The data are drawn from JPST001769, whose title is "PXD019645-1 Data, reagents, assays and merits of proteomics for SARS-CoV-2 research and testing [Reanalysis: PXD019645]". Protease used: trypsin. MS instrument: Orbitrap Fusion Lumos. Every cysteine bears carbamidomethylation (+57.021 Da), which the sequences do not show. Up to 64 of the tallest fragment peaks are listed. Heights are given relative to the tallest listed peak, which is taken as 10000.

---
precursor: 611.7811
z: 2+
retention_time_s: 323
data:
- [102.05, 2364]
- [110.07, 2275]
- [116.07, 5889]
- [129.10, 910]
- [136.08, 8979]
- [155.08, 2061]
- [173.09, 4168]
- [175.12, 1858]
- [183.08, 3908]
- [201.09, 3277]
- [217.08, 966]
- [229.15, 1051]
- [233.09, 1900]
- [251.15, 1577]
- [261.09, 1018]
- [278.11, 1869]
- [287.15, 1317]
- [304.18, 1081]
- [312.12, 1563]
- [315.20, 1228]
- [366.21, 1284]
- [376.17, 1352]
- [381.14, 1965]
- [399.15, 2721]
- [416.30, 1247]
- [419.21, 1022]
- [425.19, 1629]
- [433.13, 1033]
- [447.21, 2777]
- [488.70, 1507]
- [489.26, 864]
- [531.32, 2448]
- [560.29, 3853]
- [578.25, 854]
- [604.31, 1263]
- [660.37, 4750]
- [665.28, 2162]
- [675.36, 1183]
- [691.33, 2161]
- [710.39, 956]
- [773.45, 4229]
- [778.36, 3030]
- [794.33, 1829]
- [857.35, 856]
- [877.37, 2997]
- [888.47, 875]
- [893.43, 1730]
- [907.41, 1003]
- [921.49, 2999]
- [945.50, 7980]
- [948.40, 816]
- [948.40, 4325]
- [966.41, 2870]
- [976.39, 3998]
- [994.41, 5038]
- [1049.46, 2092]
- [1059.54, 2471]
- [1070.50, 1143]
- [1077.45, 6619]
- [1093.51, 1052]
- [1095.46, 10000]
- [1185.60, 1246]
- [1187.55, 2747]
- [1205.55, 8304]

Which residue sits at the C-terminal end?
Proline, P.

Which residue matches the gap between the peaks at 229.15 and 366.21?
The observed gap, 137.06, agrees with the residue mass of histidine (H), 137.06.

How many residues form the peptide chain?
The peptide is 11 residues long.

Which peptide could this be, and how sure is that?
EAESMATHHLP (very strong, 99%)

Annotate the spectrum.
  116.07 y1
  229.15 y2
  366.21 y3
  675.36 y6
  893.43 y8
  1093.51 y10
  201.09 b2
  857.35 b8
  994.41 b9
  183.08 b2-18
  312.12 b3-18
  399.15 b4-18
  976.39 b9-18
  488.70 b9-18(2+)
  102.05 a1
  173.09 a2
  966.41 a9
  376.17 internal THH
  447.21 internal ATHH
  489.26 internal THHL
  110.07 immonium H

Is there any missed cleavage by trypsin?
No, none.